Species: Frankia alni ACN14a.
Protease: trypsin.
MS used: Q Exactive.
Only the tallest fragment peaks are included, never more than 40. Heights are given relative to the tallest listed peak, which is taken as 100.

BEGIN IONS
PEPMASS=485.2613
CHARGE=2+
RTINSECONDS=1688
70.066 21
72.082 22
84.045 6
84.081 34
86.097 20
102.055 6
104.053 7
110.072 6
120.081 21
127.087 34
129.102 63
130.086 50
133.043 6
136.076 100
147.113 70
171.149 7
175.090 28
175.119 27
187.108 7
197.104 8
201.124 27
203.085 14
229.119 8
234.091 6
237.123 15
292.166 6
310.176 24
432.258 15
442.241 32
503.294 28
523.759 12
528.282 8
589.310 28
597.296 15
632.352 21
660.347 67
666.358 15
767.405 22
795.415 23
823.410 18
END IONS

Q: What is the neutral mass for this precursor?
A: 968.508 Da, i.e. (m/z − 1.00728) × 2.

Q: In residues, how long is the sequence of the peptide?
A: The peptide is 8 residues long.

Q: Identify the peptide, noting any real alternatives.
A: GRLDFAYK
Estimated confidence: near certain, 99%

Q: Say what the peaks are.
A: y1 147.113, y2 310.176, y4 528.282, b4 442.241, b5 589.310, b6 660.347, b7 823.410, y1-H2O 129.102, y1-NH3 130.086, y2-H2O 292.166, b2-NH3 197.104, a6 632.352, a7 795.415, internal LD-CO 201.124, internal LD 229.119, Imm-K-NH3 84.081, Imm-L/I 86.097, Imm-F 120.081, Imm-Y 136.076
Another precursor seems to contribute: AMTYAGISR [z=2] - y1 175.119, b2 203.085, y4 432.258, y5 503.294, y6 666.358, y7 767.405